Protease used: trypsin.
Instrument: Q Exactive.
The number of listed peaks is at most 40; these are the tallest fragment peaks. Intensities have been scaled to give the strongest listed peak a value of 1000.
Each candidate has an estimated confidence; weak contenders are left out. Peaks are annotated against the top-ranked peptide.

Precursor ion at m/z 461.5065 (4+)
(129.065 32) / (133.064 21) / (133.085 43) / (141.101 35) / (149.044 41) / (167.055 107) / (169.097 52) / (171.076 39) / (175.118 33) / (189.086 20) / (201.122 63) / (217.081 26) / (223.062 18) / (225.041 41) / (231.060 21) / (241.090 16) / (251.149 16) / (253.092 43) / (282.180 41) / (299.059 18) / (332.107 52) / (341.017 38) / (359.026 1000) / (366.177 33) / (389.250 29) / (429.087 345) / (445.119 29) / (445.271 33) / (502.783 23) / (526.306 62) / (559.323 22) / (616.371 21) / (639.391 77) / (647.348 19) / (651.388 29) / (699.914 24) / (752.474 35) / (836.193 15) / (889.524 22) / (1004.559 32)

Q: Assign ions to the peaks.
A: 175.118 is y1 +R, 389.250 is y3 +TL, 526.306 is y4 +H, 639.391 is y5 +L, 752.474 is y6 +I, 889.524 is y7 +H, 445.271 is y7²⁺, 1004.559 is y8 +D, 502.783 is y8²⁺, 559.323 is y9²⁺ +I, 651.388 is y11²⁺ +AL, 699.914 is y12²⁺ +P, 217.081 is b2 +TD, 332.107 is b3 +D, 189.086 is a2

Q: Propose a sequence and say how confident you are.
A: TDDLPALIDHILHTLR
Confidence in the match: 0.99

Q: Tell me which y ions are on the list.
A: y1, y3, y4, y5, y6, y7, y8, y9, y11 and y12.

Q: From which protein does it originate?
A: Transcriptional regulatory protein ZraR (zraR, A0A0K2GBJ1), residues 316 to 331.

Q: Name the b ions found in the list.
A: b2 and b3.